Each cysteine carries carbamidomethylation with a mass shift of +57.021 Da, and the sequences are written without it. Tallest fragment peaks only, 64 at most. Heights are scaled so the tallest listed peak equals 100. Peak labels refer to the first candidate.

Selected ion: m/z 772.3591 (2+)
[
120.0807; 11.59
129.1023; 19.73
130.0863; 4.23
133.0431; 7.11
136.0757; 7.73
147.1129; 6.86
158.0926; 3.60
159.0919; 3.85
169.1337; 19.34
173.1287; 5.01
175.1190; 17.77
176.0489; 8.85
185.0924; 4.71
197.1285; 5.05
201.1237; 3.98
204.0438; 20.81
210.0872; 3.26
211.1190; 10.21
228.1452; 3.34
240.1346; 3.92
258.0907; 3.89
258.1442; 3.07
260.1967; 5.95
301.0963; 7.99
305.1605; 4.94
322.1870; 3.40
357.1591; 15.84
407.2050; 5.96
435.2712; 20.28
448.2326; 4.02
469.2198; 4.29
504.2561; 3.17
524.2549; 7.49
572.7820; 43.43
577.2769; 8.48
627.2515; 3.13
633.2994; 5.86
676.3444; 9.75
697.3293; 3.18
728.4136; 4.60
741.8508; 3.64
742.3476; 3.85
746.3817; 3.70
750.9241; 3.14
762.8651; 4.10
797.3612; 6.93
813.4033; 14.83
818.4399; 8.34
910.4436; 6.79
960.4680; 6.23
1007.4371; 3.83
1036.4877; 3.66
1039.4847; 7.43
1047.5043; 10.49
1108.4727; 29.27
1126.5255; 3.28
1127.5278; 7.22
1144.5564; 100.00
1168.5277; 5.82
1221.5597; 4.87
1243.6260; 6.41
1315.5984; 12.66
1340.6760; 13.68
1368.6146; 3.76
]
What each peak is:
* 175.1190 = y1
* 448.2326 = y3
* 577.2769 = y4
* 676.3444 = y5
* 813.4033 = y6
* 407.2050 = y6^2
* 960.4680 = y7
* 1047.5043 = y8
* 524.2549 = y8^2
* 1144.5564 = y9
* 572.7820 = y9^2
* 1243.6260 = y10
* 1340.6760 = y11
* 204.0438 = b1
* 301.0963 = b2
* 158.0926 = y1-NH3
* 1127.5278 = y9-NH3
* 176.0489 = a1
* 169.1337 = internal-PV-CO
* 185.0924 = internal-PS
* 197.1285 = internal-PV
* 469.2198 = internal-PSFH
* 697.3293 = internal-PSFHVE
* 120.0807 = immonium F
* 133.0431 = immonium C(cam)
Sequences that fit:
1) [Carbamyl]-CPVPSFHVELCR, very strong, 99%
Order taken from the database: L10-C11

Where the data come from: Organism: Homo sapiens. Experimental condition: clinical group: histologically normal; time: adult; material: natural killer cells; extract: basic reversed-phase peptide fractionation; method: basic reversed-phase fractionation, LTQ Orbitrap Elite; fraction: 02. Digestion enzyme: trypsin. Fragmented by HCD.